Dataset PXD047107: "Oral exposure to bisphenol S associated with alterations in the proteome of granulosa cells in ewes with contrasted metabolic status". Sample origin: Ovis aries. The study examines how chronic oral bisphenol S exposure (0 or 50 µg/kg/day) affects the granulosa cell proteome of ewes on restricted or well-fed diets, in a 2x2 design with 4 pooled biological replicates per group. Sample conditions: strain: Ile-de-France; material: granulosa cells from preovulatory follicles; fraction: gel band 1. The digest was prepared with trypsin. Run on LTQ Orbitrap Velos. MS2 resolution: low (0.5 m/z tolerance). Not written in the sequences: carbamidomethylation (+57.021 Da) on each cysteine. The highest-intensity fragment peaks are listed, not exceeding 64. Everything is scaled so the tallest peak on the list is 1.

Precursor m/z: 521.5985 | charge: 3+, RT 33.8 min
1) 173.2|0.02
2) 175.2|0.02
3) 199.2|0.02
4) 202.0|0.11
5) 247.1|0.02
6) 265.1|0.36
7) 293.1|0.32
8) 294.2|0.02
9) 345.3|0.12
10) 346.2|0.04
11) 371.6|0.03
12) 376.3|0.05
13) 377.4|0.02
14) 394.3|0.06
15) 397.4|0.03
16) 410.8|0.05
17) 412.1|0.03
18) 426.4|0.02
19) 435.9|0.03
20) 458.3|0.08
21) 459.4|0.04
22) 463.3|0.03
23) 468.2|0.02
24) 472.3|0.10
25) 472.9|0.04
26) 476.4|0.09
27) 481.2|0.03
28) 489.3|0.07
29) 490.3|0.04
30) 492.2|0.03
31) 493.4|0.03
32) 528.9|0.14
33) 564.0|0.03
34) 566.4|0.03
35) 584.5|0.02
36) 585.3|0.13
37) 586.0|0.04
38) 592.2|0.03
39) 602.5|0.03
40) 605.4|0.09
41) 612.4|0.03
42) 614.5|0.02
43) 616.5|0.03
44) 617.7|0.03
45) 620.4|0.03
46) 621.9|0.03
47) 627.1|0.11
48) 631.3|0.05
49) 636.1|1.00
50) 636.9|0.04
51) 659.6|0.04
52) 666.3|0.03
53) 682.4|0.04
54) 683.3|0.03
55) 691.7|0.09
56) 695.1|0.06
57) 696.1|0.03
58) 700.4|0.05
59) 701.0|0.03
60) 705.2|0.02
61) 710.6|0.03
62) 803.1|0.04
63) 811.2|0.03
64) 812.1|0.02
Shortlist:
#1 YETLISNHESTIR | very high
Calculated mass: 1561.7736 Da
Mass error: +0.0 ppm
Neutral mass: 1561.774 Da
Annotation: 175.2 = y1; 476.4 = y4; 605.4 = y5; 472.3 = y8^2; 528.9 = y9^2; 585.3 = y10^2; 636.1 = y11^2; 293.1 = b2; 394.3 = b3; 620.4 = b5; 627.1 = y11-18^2; 691.7 = y12-18^2; 345.3 = b6-18^2; 265.1 = a2